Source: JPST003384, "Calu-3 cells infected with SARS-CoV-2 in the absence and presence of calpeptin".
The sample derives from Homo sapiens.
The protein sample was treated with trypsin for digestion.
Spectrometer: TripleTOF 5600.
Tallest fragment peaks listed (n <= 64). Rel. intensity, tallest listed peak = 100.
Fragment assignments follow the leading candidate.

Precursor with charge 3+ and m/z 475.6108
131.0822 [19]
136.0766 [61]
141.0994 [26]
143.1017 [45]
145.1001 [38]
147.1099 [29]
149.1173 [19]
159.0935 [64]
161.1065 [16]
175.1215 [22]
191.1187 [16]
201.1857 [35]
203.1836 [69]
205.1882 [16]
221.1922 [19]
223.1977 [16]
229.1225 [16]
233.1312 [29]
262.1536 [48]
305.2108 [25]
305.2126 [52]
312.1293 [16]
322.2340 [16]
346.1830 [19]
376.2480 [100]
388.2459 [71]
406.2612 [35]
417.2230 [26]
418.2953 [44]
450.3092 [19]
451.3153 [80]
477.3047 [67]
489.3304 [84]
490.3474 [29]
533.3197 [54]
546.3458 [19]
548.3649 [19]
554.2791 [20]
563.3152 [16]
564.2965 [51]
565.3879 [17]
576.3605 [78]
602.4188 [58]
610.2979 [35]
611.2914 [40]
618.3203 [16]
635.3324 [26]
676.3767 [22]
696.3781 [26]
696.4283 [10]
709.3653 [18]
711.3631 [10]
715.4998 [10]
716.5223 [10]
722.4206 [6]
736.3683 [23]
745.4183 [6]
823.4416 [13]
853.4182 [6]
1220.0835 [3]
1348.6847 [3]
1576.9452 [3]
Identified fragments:
- 175.1215: y1 +R
- 346.1830: y3 +NG
- 417.2230: y4 +A
- 564.2965: y5 +F
- 635.3324: y6 +A
- 736.3683: y7 +T
- 406.2612: b1 +[iTRAQ8plex]-T
- 477.3047: b2 +A
- 576.3605: b3 +V
- 548.3649: a3
- 305.2126: intact tag
Suggested sequence: [iTRAQ8plex]-TAVLTAFANGR
Confidence: very high, 99%
Mods: an iTRAQ 8-plex tag on the N-terminus
Intensity explained: 22%
Bonds covered: 9 of 10
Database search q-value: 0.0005
Residues the ladder does not order: N9-G10